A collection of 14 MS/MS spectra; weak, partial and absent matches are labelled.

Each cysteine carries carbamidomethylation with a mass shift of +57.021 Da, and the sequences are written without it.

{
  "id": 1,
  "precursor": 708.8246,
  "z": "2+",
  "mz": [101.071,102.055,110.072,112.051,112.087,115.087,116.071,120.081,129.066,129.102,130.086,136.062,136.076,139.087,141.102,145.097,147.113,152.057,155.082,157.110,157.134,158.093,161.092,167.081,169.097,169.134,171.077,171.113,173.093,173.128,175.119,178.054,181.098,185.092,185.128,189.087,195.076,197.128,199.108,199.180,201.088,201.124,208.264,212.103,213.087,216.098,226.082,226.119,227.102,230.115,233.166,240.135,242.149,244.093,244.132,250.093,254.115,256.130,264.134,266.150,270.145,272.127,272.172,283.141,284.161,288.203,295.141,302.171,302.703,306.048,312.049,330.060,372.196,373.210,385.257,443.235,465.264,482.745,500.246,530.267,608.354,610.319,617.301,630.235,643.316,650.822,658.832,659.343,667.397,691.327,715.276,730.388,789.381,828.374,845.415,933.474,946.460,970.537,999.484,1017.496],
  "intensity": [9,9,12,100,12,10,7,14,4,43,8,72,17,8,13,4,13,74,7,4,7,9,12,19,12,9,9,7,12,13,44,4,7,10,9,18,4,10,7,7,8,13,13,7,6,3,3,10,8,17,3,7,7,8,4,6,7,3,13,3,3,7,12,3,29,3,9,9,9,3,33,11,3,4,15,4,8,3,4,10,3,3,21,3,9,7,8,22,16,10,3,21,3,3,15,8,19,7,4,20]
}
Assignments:
ion	m/z
y1	175.119
y6	715.276
b2	189.087
b3	302.171
b4	373.210
y1-18	157.110
y1-17	158.093
y3-98	372.196
y4-98	443.235
y5-98	530.267
y6-98	617.301
y7-98	730.388
y8-98	845.415
y9-98	946.460
y10-98	1017.496
b2-18	171.077
b3-18	284.161
a2	161.092
imm Q	101.071
imm R-17	112.087
Leading candidate: TSIATDLSSAQS(ph)R
Reliability: 85%
Other possibilities: TSIATDLSS(ph)AQSR (15%)
These differ only in where the modification sits.
Theoretical neutral mass: 1415.6294 Da; Protein: Integral membrane channel protein (NCU08283, Q7S8B0)

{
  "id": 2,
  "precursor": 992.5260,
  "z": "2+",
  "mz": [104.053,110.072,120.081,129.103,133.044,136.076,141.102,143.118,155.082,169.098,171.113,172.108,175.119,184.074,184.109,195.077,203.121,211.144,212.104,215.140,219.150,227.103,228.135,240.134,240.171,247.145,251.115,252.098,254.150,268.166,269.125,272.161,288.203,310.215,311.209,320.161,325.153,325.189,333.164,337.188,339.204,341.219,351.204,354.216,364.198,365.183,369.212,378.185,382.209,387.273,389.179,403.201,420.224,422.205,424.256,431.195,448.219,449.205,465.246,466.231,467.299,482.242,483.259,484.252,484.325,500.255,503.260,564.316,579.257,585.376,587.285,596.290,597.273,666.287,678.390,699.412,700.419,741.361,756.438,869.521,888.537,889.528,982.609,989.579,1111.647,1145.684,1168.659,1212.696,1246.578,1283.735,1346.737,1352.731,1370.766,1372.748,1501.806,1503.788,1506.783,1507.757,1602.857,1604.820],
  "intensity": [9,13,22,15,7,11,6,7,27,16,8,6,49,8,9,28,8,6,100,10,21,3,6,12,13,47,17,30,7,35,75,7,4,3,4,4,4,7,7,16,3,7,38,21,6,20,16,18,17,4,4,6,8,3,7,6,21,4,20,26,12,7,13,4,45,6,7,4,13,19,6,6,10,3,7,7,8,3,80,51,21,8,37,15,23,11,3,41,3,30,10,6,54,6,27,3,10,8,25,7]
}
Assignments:
ion	m/z
y1	175.119
y3	387.273
y4	484.325
y5	585.376
y6	699.412
y7	756.438
y8	869.521
y9	982.609
y10	1111.647
y11	1212.696
y12	1283.735
y13	1370.766
y14	1501.806
y15	1602.857
b2	212.104
b3	269.125
b4	382.209
b5	483.259
y4-17	467.299
b2-17	195.077
b3-18	251.115
b3-17	252.098
b4-18	364.198
b4-17	365.183
b5-18	465.246
b5-17	466.231
b6-18	596.290
b6-17	597.273
a2	184.109
a4	354.216
int. GL-28	143.118
int. PG	155.082
int. GL	171.113
int. PL	211.144
int. LT	215.140
int. GLT-18	254.150
int. PGL	268.166
int. GLT	272.161
int. PLV	310.215
int. PGLT	369.212
int. GLTM	403.201
int. PGLTM	500.255
int. PGLTMS	587.285
imm M	104.053
Leading candidate: NPGLTMSATELIGNTPLVR
Reliability: 99%
Theoretical neutral mass: 1983.0459 Da; Protein: Cystathionine beta-synthase (NCU08216, Q7S3M7)

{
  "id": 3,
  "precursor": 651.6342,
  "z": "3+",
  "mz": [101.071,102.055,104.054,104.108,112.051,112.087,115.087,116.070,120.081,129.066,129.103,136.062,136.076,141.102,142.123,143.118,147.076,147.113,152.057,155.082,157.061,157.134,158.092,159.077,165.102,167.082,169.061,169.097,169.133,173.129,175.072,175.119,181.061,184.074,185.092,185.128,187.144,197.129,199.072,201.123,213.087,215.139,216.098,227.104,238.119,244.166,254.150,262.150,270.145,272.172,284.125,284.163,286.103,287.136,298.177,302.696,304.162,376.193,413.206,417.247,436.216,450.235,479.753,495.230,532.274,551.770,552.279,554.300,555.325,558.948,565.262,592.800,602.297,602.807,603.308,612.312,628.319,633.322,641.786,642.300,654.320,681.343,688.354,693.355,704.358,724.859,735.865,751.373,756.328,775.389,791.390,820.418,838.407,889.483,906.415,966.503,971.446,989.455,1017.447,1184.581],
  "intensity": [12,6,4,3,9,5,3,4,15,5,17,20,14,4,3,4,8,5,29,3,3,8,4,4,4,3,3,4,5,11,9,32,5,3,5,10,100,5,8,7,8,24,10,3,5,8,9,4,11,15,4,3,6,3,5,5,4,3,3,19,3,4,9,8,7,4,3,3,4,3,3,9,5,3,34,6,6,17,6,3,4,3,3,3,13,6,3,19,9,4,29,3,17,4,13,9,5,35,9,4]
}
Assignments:
ion	m/z
y1	175.119
y2	262.150
y4	450.235
y6	654.320
y7	751.373
y7^2	376.193
y8	838.407
y9	966.503
b2	175.072
y1-17	158.092
b2-18	157.061
b3-18	270.145
b13-17^2	641.786
a2	147.076
imm R-17	112.087
imm F	120.081
Leading candidate: SSLTS(ph)GSSSIKSPGFSTSR
Reliability: 30%
Other possibilities: SSLT(ph)SGSSSIKSPGFSTSR (25%); SSLTSGSSS(ph)IKSPGFSTSR (10%); SSLTSGSS(ph)SIKSPGFSTSR (10%); other (25%)
These differ only in where the modification sits.

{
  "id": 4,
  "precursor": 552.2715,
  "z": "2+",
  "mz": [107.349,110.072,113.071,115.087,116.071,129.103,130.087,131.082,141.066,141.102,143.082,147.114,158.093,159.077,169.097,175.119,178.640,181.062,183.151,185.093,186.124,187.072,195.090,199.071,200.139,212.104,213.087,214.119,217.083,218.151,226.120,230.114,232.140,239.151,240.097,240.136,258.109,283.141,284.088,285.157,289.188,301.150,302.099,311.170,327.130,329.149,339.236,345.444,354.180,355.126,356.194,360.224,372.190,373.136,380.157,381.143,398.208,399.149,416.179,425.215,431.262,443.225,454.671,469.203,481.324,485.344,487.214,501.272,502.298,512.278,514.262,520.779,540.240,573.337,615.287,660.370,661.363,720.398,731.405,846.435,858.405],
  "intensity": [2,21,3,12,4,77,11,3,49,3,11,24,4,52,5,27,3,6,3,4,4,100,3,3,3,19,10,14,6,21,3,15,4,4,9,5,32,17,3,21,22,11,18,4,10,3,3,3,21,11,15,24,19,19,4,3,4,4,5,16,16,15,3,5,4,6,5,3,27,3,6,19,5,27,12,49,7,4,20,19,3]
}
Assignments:
ion	m/z
y1	147.114
y2	218.151
y3	289.188
y4	360.224
y5	431.262
y6	502.298
y7	573.337
y8	660.370
y9	731.405
y10	846.435
b2	187.072
b3	258.109
b4	373.136
y1-18	129.103
y1-17	130.087
y2-18	200.139
b3-18	240.097
b4-18	355.126
a2	159.077
a3	230.114
int. AA-28	115.087
int. AA	143.082
int. AAA	214.119
int. AAAA	285.157
int. ASAA	301.150
int. DAD	302.099
Leading candidate: ADADASAAAAAAK
Reliability: 99%
Theoretical neutral mass: 1102.5255 Da; Protein: MIF4G domain-containing protein (NCU07868, U9WGE0)

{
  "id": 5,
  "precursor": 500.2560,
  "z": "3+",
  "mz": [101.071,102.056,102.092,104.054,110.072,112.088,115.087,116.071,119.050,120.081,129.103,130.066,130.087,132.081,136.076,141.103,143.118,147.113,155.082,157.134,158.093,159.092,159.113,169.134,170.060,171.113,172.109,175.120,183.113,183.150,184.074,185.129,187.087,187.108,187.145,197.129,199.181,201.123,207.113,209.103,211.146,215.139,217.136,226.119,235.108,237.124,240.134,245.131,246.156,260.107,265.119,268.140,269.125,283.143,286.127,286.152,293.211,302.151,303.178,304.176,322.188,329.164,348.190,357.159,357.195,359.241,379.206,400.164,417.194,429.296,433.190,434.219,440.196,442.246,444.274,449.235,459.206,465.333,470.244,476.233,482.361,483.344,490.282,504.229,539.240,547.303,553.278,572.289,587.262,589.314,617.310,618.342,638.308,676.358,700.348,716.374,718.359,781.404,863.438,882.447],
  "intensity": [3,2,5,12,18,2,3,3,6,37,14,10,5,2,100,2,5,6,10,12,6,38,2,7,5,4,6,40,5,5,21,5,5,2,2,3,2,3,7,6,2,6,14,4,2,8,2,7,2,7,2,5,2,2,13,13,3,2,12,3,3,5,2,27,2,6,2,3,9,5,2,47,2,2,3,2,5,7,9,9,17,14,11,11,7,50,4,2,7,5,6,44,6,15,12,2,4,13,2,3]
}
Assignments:
ion	m/z
y1	175.120
y2	303.178
y3	434.219
y4	547.303
y5	618.342
y6	781.404
y7	882.447
y12^2	676.358
b2	245.131
b3	302.151
b4	433.190
b5	504.229
b6	617.310
b7	718.359
y1-17	158.093
y2-17	286.152
y3-17	417.194
y3-17^2	209.103
b7-18	700.348
a2	217.136
a5	476.233
a6	589.314
int. PG	155.082
int. AI-28	157.134
int. AI	185.129
int. IT-28	187.145
int. IT-18	197.129
int. YA-28	207.113
int. IT	215.139
int. YA	235.108
int. TY-28	237.124
int. MQ	260.107
int. TY	265.119
int. YAL	348.190
int. PGMA	357.159
int. PGMAI	470.244
imm Q	101.071
imm M	104.054
imm R-17	112.088
imm F	120.081
imm Y	136.076
Leading candidate: FPGMAITYALMQR
Reliability: 99%
Theoretical neutral mass: 1497.7472 Da; Protein: fumarate reductase (NADH) (NCU02580, Q7SHN7)

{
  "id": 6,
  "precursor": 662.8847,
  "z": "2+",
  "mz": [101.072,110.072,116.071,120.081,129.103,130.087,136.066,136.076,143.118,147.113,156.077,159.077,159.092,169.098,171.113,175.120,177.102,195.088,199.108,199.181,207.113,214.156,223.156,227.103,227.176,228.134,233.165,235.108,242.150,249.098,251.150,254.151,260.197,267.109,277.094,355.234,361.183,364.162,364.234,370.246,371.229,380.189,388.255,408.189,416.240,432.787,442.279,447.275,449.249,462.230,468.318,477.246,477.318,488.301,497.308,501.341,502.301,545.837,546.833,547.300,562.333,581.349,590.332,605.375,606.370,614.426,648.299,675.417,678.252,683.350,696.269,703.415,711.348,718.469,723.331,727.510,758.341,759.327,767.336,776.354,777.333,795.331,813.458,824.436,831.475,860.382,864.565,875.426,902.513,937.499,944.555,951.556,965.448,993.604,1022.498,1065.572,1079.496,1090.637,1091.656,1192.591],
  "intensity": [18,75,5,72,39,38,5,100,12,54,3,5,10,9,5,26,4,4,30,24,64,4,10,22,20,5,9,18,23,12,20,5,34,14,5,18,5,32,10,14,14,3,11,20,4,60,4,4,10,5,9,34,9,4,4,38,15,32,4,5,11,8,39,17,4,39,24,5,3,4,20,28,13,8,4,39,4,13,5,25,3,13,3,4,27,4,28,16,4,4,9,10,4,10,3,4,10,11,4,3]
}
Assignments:
ion	m/z
y1	147.113
y2	260.197
y3	388.255
y4	501.341
y5	614.426
y6	727.510
y7	864.565
y7^2	432.787
y8	993.604
y8^2	497.308
y9^2	545.837
y10^2	581.349
b2	235.108
b6	711.348
b7	824.436
b9	1065.572
y1-18	129.103
y1-17	130.087
y3-18	370.246
y3-17	371.229
y8-18^2	488.301
a2	207.113
a6	683.350
int. AP	169.098
int. PE-28	199.108
int. LI-28	199.181
int. LQ-28	214.156
int. HL-28	223.156
int. PE	227.103
int. LI	227.176
int. LQ	242.150
int. EH-18	249.098
int. HL	251.150
int. EH	267.109
int. ILQ	355.234
int. PEH	364.162
int. HLI	364.234
int. LILQ	468.318
int. PEHL	477.246
int. HLIL	477.318
int. PEHLI	590.332
int. PEHLIL	703.415
imm Q	101.072
imm H	110.072
imm Y	136.076
Leading candidate: YAPEHLILQIK
Reliability: 99%
Theoretical neutral mass: 1323.7551 Da; Protein: Histidine biosynthesis trifunctional protein (his-3, P07685)

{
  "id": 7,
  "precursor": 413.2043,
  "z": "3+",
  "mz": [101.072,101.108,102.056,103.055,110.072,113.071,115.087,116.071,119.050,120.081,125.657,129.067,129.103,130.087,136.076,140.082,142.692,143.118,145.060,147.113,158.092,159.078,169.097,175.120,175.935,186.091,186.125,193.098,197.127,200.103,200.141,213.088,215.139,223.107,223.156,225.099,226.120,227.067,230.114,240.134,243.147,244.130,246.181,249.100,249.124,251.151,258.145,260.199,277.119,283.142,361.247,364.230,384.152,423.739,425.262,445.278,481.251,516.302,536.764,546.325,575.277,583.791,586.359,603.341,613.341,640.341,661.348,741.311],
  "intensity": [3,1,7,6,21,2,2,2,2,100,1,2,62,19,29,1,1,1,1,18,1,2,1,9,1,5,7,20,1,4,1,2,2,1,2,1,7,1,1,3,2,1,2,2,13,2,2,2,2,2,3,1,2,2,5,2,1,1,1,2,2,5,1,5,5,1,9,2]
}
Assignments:
ion	m/z
y1	147.113
y2	260.199
y3	361.247
y5	546.325
y6	661.348
y8^2	423.739
y9^2	481.251
b2	277.119
y1-18	129.103
y1-17	130.087
y10-18^2	536.764
a2	249.124
imm Q	101.072
imm K	101.108
imm E	102.056
imm F	120.081
Leading candidate: FEDGKDGQTIK
Reliability: 90%
Theoretical neutral mass: 1236.5986 Da; Protein: DNA-directed RNA polymerases I, II, and III subunit RPABC3 (NCU08030, Q7SAL1)

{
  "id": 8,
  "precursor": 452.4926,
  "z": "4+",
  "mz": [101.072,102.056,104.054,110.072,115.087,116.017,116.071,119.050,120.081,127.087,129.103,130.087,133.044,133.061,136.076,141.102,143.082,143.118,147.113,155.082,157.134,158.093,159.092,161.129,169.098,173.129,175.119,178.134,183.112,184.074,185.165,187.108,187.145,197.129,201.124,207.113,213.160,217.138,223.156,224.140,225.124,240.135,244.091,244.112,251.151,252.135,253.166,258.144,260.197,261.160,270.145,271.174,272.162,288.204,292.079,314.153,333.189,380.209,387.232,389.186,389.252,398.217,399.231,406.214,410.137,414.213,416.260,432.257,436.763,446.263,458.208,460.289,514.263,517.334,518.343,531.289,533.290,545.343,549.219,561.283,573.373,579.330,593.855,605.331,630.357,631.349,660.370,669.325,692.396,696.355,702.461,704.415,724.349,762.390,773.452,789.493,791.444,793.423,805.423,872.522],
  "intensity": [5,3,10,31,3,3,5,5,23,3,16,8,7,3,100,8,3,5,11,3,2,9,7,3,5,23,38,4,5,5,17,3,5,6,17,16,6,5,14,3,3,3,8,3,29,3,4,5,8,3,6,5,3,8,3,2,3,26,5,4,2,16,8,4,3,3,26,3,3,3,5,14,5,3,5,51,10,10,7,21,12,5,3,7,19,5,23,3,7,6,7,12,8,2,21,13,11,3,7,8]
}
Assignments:
ion	m/z
y1	175.119
y4	545.343
y5	660.370
y6	773.452
y6^2	387.232
y7	872.522
y7^2	436.763
b2	258.144
b3	389.186
b4	549.219
y1-17	158.093
b2-18	240.135
imm E	102.056
imm M	104.054
imm C(cam)	133.044
Leading candidate: KEMCVSSLVIDEIKR
Reliability: 98%
Theoretical neutral mass: 1805.9379 Da; Protein: Mago nashi protein (NCU04405, Q7RZ69)

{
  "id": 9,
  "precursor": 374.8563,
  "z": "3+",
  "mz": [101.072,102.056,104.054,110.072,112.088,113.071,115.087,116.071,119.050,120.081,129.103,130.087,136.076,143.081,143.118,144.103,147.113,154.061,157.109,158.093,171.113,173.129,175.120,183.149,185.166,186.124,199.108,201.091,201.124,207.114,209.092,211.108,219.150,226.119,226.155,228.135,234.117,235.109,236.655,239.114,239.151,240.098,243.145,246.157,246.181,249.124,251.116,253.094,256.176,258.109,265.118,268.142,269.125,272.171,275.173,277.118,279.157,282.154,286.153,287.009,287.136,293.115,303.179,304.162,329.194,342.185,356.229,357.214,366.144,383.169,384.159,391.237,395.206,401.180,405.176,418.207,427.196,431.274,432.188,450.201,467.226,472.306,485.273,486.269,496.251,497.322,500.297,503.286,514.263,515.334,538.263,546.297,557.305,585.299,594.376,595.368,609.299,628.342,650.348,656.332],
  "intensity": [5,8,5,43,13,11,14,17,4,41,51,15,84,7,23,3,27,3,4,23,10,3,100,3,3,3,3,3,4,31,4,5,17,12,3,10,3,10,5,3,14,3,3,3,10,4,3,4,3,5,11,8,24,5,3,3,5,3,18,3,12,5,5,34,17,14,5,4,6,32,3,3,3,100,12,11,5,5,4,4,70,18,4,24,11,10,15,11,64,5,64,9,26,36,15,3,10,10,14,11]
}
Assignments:
ion	m/z
y1	175.120
y2	304.162
y3	467.226
y3^2	234.117
y4	538.263
y5	609.299
b2	286.153
b3	401.180
b3^2	201.091
b4	514.263
b5	585.299
b6	656.332
y1-18	157.109
y1-17	158.093
y2-17	287.136
y3-17	450.201
b2-18	268.142
b2-17	269.125
b3-18	383.169
b4-18	496.251
b4-17^2	249.124
a1	102.056
a4	486.269
a5	557.305
a6	628.342
int. AA-28	115.087
int. AA	143.081
int. AY-28	207.114
int. AY	235.109
int. YE-28	265.118
int. YE	293.115
imm R-17	112.088
imm Y	136.076
Leading candidate: ERDLAAYER
Reliability: 99%
Theoretical neutral mass: 1121.5465 Da; Protein: Eukaryotic translation initiation factor 3 subunit A (eif3a, Q7RWT1)

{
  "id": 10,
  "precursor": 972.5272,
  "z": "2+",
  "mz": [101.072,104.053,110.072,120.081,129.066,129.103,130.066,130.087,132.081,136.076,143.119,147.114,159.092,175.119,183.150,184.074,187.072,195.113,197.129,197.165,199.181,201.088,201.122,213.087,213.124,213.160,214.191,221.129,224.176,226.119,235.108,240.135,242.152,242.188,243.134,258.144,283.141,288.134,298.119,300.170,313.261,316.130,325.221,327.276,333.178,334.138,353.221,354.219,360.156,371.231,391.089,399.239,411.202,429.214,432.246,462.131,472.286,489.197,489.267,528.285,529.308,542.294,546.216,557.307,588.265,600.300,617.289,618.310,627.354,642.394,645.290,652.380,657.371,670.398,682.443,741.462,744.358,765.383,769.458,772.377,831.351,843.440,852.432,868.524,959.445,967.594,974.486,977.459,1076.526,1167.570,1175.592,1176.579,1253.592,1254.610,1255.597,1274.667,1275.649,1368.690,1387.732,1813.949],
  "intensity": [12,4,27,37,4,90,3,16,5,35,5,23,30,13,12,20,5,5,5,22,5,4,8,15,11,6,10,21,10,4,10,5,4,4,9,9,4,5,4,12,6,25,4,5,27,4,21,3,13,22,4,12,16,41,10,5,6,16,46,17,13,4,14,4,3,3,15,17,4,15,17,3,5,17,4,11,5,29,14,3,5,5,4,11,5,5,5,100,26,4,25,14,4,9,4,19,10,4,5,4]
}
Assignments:
ion	m/z
y1	147.114
y3	333.178
y4	432.246
y5	489.267
y6	618.310
y7	765.383
y9	977.459
y10	1076.526
y11	1175.592
y12	1274.667
y13	1387.732
b2	242.188
b3	371.231
b4	557.307
b5	670.398
b6	769.458
b7	868.524
b8	967.594
y1-18	129.103
y1-17	130.087
y2-18	258.144
y6-18	600.300
y9-18	959.445
y15-17^2	843.440
b2-18	224.176
b3-18	353.221
b5-18	652.380
a2	214.191
a5	642.394
a6	741.462
int. EG	187.072
int. VP	197.129
int. PD	213.087
int. LV	213.160
int. IE	243.134
int. EW-28	288.134
int. EW-18	298.119
int. WL	300.170
int. EW	316.130
int. FEG	334.138
int. PDF	360.156
int. WLV	399.239
int. IEW-18	411.202
int. IEW	429.214
int. PDFE	489.197
int. EWLV	528.285
int. IEWL	542.294
int. PDFEG	546.216
int. PDFEGV	645.290
imm F	120.081
imm W	159.092
Leading candidate: KIEWLVVVPDFEGVGEK
Reliability: 99%
Theoretical neutral mass: 1943.0404 Da; Protein: YCII-related domain-containing protein (NCU08954, Q1K6L1)

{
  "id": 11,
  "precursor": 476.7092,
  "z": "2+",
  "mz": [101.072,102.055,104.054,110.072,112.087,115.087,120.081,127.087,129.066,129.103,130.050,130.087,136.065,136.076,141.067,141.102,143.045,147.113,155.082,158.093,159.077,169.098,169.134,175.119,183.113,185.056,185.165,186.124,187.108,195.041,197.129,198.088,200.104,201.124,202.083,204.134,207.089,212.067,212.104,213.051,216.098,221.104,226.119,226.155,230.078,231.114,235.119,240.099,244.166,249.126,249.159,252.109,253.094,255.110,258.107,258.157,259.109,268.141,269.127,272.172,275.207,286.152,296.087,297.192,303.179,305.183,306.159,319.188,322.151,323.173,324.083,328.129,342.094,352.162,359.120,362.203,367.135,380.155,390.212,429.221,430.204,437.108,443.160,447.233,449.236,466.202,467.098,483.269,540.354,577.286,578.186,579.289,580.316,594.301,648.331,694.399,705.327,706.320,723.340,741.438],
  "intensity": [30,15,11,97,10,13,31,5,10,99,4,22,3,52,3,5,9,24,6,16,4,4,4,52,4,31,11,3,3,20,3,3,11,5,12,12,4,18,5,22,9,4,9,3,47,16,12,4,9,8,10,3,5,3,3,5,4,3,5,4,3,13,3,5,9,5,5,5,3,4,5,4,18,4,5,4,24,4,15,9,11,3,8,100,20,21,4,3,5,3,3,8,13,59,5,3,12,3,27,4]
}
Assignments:
ion	m/z
y1	175.119
y2	303.179
y3	390.212
y4	447.233
y5	594.301
y6	723.340
b2	230.078
b3	359.120
y1-17	158.093
y2-17	286.152
y4-18	429.221
y4-17	430.204
y6-18	705.327
y6-17	706.320
b2-18	212.067
b2-17	213.051
b3-17	342.094
a2	202.083
imm Q	101.072
imm E	102.055
imm R-17	112.087
imm F	120.081
Leading candidate: DNEFGSQR
Reliability: 99%
Theoretical neutral mass: 951.4046 Da; Protein: Uncharacterized protein (NCU07287, Q7S980)

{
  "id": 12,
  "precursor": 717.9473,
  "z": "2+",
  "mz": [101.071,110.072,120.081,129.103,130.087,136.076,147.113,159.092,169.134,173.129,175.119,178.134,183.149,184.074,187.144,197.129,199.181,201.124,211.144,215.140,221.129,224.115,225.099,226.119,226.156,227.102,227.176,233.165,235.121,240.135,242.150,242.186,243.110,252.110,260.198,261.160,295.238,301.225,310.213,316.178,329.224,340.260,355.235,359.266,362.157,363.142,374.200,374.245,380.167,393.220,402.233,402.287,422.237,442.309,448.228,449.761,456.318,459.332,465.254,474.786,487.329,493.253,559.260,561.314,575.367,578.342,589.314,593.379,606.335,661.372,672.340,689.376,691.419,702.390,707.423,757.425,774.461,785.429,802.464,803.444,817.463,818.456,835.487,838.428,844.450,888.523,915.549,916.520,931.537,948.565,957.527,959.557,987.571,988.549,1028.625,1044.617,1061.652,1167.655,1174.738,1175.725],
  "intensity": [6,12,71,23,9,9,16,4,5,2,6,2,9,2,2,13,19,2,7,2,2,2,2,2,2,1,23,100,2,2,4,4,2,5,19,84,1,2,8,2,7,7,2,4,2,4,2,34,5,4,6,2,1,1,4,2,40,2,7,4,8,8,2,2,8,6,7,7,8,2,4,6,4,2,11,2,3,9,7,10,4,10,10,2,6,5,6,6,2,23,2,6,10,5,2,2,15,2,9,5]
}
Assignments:
ion	m/z
y1	147.113
y2	260.198
y3	359.266
y4	456.318
y5	593.379
y6	707.423
y7	835.487
y8	948.565
y8^2	474.786
y9	1061.652
y10	1174.738
b2	261.160
b3	374.245
b4	487.329
y1-18	129.103
y1-17	130.087
y2-18	242.186
y7-17	818.456
y8-17	931.537
y9-17	1044.617
a2	233.165
a4	459.332
int. PV-28	169.134
int. PV	197.129
int. IL-28	199.181
int. NH-28	224.115
int. IL	227.176
int. HP	235.121
int. LQ	242.150
int. QN	243.110
int. NH	252.110
int. PVL	310.213
int. ILL	340.260
int. LLQ	355.235
int. QNH	380.167
int. NHPV	448.228
int. LQNH	493.253
imm Q	101.071
imm H	110.072
imm F	120.081
Leading candidate: FILLLQNHPVLK
Reliability: 99%
Theoretical neutral mass: 1433.8759 Da; Protein: Aspartate-semialdehyde dehydrogenase (hom-1, Q7SF95)

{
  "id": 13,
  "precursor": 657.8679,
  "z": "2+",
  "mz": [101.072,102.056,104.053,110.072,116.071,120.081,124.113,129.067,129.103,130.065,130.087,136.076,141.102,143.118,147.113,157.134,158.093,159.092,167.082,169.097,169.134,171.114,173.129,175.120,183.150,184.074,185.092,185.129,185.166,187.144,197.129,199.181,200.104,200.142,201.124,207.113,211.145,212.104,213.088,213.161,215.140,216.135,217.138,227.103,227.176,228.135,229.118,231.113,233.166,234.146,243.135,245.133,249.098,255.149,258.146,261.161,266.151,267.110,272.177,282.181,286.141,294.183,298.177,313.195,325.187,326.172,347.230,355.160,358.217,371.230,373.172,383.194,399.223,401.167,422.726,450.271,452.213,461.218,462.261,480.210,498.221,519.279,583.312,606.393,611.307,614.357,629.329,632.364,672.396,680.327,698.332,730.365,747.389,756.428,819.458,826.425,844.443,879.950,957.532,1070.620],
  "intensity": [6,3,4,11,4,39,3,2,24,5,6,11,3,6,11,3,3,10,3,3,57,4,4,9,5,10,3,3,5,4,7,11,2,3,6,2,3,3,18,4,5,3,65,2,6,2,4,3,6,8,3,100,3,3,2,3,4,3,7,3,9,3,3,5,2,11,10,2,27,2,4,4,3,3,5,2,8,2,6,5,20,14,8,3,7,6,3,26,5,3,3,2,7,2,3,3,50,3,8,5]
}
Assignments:
ion	m/z
y1	147.113
y2	234.146
y3	347.230
y4	462.261
y5	519.279
y6	632.364
y7	747.389
y8	844.443
y8^2	422.726
y9	957.532
y10	1070.620
b2	245.133
b3	358.217
y1-18	129.103
y1-17	130.087
y2-18	216.135
y6-18	614.357
y7-17	730.365
a2	217.138
int. IG-28	143.118
int. IG	171.114
int. LS-28	173.129
int. LP-28	183.150
int. PD-28	185.092
int. LL-28	199.181
int. LS	201.124
int. LP	211.145
int. PD	213.088
int. LL	227.176
int. DI	229.118
int. DIG	286.141
int. LPD	326.172
int. GDLS	373.172
int. PDIG	383.194
int. IGDL	399.223
int. DIGD	401.167
int. PDIGD	498.221
int. PDIGDL	611.307
imm M	104.053
Leading candidate: LMLLPDIGDLSK
Reliability: 99%
Theoretical neutral mass: 1313.7265 Da; Protein: Dipeptidyl-peptidase V (NCU03290, V5IQR9)

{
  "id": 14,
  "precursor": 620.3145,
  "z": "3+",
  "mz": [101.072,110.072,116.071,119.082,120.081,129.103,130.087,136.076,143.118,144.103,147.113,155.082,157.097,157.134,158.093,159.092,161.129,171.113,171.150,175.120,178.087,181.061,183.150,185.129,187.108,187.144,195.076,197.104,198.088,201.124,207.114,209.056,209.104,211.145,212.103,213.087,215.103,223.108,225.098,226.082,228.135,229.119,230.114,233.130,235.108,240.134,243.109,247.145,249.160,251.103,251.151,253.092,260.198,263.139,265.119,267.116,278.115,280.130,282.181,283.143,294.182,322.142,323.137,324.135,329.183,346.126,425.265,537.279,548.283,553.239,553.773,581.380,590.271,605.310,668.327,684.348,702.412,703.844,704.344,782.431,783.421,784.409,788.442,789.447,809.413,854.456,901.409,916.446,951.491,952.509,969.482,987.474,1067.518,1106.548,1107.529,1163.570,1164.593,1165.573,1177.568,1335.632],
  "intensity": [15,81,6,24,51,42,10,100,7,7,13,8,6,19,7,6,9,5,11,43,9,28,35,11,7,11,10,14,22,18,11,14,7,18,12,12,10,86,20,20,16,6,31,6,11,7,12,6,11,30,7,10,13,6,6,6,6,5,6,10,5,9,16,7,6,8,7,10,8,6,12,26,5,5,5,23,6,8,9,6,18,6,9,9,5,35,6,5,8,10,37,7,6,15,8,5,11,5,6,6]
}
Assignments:
ion	m/z
y1	175.120
y4	537.279
y5	684.348
y6	783.421
y7	854.456
y8	969.482
y9	1106.548
y9^2	553.773
y10	1177.568
y12	1335.632
y12^2	668.327
y13^2	703.844
b2	243.109
y1-17	158.093
b2-18	225.098
b2-17	226.082
b3-17	323.137
b10-18	987.474
a1	101.072
int. AGT-18	212.103
int. AGT	230.114
int. PLA	282.181
imm H	110.072
imm F	120.081
y13^2 13C	704.344
Leading candidate: QNPLAGTAHDAVFNTFR
Reliability: 99%
Theoretical neutral mass: 1857.9122 Da; Protein: Cytochrome b-c1 complex subunit 8 (qcr8, P48503)

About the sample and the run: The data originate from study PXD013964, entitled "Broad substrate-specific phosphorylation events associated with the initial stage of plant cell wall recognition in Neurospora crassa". Species sampled: Neurospora crassa. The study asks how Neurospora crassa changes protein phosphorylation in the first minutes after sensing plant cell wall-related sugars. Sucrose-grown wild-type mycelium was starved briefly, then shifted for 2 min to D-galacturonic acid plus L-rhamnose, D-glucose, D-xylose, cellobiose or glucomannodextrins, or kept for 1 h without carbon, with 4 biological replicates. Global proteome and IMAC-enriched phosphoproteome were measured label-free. Enzyme used for proteolysis: trypsin. Recorded on Q Exactive.